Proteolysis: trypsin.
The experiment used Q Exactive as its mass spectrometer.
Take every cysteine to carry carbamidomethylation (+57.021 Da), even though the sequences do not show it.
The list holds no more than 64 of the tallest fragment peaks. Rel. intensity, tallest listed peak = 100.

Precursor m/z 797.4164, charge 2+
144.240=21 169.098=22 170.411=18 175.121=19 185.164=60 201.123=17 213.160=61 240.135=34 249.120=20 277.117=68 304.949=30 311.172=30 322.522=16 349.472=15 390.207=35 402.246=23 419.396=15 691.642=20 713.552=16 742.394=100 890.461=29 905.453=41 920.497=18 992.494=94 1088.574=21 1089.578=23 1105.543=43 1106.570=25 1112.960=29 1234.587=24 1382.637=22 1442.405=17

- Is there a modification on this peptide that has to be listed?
  None to report.

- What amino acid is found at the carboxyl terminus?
  R = arginine.

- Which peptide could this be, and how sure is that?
  VLFELSYPNEGVAR, confident

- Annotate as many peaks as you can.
  175.12 y1
185.16 a2
201.12 internal-LS
213.16 b2
277.12 internal-FE
390.21 internal-LFE
402.25 y4
742.39 y7
905.45 y8
992.49 y9
1105.54 y10
1234.59 y11

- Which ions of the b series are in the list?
  b2.

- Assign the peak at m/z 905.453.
  The ion at m/z 905.453 is y8, corresponding to the last 8 residues (YPNEGVAR), charge 1+.

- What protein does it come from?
  Large ribosomal subunit protein uL16 (rplP, P9WHD5), residues 102 to 115.

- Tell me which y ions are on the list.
  y1, y4, y7, y8, y9, y10 and y11.